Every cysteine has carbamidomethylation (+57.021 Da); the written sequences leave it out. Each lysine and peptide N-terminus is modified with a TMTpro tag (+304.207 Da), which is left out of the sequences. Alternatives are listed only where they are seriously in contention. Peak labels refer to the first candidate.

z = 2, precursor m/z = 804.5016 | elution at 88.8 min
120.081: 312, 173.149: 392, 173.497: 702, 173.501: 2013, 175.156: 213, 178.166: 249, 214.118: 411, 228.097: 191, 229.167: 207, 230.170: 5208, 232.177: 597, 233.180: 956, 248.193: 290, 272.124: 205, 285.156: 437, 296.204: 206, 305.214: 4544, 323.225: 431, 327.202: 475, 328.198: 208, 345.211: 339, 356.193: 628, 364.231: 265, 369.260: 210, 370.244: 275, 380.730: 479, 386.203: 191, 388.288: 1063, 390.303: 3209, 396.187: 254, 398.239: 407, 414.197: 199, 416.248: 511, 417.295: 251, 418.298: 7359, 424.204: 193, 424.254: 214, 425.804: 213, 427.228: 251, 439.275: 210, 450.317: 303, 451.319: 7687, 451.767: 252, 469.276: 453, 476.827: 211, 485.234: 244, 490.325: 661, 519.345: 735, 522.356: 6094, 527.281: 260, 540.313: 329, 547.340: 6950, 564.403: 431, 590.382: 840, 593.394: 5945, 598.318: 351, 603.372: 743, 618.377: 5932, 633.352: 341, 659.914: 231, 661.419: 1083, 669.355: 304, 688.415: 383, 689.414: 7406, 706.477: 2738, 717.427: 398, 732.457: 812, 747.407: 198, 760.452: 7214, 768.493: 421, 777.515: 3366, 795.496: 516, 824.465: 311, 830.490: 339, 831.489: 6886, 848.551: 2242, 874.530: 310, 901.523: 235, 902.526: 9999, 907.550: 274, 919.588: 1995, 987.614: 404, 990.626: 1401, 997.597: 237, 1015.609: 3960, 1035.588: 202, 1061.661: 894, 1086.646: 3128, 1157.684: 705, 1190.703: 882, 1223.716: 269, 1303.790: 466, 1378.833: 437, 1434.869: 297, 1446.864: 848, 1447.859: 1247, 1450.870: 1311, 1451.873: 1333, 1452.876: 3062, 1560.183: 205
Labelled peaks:
- 451.319: y_1
- 522.356: y_2
- 593.394: y_3
- 706.477: y_4
- 777.515: y_5
- 848.551: y_6
- 919.588: y_7
- 990.626: y_8
- 1061.661: y_9
- 1190.703: y_10
- 418.298: b_1
- 547.340: b_2
- 618.377: b_3
- 689.414: b_4
- 760.452: b_5
- 831.489: b_6
- 902.526: b_7
- 1015.609: b_8
- 1086.646: b_9
- 1157.684: b_10
- 997.597: b_8-H2O
- 390.303: a_1
- 519.345: a_2
- 590.382: a_3
- 661.419: a_4
- 732.457: a_5
- 874.530: a_7
- 987.614: a_8
- 795.496: p-H2O^2
- 214.118: AAA internal
- 272.124: EAA internal
- 285.156: AAAA internal
- 327.202: AAAL internal
- 305.214: intact tag
Assignment: LEAAAAALAAK [confident]
Elemental formula: C60[13C]14H128N14[15N]4O20 | Calculated mass: 1606.9903 Da | Precursor mass error: -1.1 ppm | Cleavages seen: 10 of 10 | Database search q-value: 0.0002 | Order not fixed by the main ion series: none

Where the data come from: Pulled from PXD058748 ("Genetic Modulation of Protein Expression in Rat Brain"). Organism of origin: Rattus norvegicus. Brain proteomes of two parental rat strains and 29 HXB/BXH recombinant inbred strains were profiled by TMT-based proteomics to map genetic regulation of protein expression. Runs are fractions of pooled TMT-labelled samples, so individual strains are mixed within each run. Experimental condition: material: whole brain. enzyme=trypsin. The fragmentation method was HCD, and the measurements were made on Orbitrap Fusion.